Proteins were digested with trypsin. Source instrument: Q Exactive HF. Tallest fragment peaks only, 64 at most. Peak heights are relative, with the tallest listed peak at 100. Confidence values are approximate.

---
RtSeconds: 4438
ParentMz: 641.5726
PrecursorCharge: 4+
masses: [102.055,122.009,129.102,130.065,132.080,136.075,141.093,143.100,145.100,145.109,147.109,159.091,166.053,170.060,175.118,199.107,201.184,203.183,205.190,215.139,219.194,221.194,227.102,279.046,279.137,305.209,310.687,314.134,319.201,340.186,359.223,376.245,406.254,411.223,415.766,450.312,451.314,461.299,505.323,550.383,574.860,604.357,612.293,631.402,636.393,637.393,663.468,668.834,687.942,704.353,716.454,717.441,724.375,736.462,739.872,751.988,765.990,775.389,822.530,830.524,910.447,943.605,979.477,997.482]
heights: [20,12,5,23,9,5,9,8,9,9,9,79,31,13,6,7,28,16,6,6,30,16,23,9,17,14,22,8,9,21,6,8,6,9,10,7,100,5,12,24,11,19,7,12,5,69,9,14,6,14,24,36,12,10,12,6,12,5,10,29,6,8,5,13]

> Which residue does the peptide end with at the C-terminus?
Residue: lysine (K).

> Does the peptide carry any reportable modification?
Yes: methylthio (MMTS) blocking on C3, an iTRAQ 8-plex tag on K4, methylthio (MMTS) blocking on C13 and an iTRAQ 8-plex tag on K17.

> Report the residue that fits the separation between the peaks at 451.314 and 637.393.
Spacing 186.079 -> tryptophan (W), residue mass 186.079.

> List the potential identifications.
AAC[Methylthio]K[iTRAQ8plex]WSPELAAAC[Methylthio]EVWK[iTRAQ8plex], probability 0.99

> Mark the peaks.
imm(E) (102.055), imm(W) (159.091), whole tag (305.209), y2-NH3++ (310.687), internal SPE (314.134), y2++ (319.201), internal PEL (340.186), internal PELA (411.223), y1+ (451.314), b8++ (612.293), y2+ (637.393), b9++ (668.834), b10++ (704.353), b4+ (724.375), y3+ (736.462), b11++ (739.872), b12++ (775.389), b5+ (910.447), b6-H2O+ (979.477), b6+ (997.482)

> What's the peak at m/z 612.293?
The signal at m/z 612.293 corresponds to b8++, namely the first 8 residues (AACKWSPE), charge 2+.

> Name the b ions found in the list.
b4, b5, b6, b8, b9, b10, b11 and b12.